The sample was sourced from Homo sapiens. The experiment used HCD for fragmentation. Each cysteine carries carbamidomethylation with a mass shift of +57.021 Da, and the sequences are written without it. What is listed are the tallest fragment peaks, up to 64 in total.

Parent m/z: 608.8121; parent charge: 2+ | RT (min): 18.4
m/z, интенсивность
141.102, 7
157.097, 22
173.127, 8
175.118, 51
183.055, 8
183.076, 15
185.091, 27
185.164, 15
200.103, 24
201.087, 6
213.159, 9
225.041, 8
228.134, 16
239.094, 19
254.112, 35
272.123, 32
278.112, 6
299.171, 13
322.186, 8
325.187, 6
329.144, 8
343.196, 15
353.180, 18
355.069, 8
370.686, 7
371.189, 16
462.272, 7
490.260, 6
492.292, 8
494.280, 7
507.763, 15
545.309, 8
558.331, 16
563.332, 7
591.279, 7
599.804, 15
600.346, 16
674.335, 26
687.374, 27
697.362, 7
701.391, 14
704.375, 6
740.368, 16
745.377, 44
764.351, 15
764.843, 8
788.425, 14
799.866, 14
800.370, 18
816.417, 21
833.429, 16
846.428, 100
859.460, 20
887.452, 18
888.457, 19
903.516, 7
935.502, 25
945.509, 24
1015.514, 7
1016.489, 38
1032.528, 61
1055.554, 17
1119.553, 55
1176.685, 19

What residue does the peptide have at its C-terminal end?
Arginine, i.e. R.

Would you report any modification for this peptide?
No.

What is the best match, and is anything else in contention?
PSSVTAEEIQR (almost certain)

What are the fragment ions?
157.097 a2 | 175.118 y1 | 183.076 int. AE-H2O | 185.091 b2 | 201.087 int. AE | 254.112 b3-H2O | 272.123 b3 | 343.196 a4 | 353.180 b4-H2O | 371.189 b4 | 507.763 y9-H2O(2+) | 545.309 y4 | 599.804 p-H2O(2+) | 674.335 y5 | 745.377 y6 | 846.428 y7 | 945.509 y8 | 1015.514 y9-NH3 | 1032.528 y9 | 1119.553 y10

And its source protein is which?
ATP-binding cassette sub-family B member 10, mitochondrial (ABCB10, Q9NRK6), residues 595 to 605.